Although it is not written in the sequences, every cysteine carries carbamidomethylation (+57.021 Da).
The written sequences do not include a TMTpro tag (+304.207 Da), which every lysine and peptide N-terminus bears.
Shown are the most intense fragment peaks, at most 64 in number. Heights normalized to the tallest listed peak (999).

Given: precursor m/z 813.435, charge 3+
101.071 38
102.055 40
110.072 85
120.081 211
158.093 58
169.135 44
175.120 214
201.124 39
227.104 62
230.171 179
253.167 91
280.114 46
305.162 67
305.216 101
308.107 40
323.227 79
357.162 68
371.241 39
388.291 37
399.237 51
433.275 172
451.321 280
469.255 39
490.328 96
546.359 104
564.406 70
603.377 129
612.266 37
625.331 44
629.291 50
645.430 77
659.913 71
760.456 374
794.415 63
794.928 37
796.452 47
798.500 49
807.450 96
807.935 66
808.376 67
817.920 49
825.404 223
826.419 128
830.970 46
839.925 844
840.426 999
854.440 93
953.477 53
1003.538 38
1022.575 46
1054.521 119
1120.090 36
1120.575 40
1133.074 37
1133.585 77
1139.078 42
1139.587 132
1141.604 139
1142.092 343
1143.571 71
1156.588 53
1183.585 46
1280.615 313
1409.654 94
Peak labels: y1 (175.120), y3 (469.255), y4 (629.291), y6 (825.404), y7 (953.477), y8 (1054.521), y10 (1280.615), y11 (1409.654), y13^2 (839.925), b1 (433.275), b2 (546.359), b3 (645.430), b4 (760.456), b11^2 (807.450), y1-NH3 (158.093), y2-NH3 (305.162), y4-NH3 (612.266), y6-NH3 (808.376), int. EP (227.104), int. CF-CO (280.114), int. CF (308.107), int. PVC (357.162), int. IRE (399.237), immonium Q (101.071), immonium E (102.055), immonium F (120.081), tag ion (305.216), y13^2+i (840.426)
Hits:
* QLVDIREPETQPVCFFR (confidence 0.99)
PTMs: only the fixed ones
Calculated mass: 2437.2749 Da
Explained intensity: 61%
Bond coverage: 12 of 16
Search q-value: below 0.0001
From protein: Intercellular adhesion molecule 5 (Icam5, Q60625)
Residues whose order the peaks leave open: I5-R6, P8-E9, P12-V13

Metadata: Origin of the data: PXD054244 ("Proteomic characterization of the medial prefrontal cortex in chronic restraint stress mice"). The specimen is from Mus musculus. Sample details: material: medial prefrontal cortex. Protein cleavage by trypsin. The mass spectrometer was Orbitrap Fusion Lumos.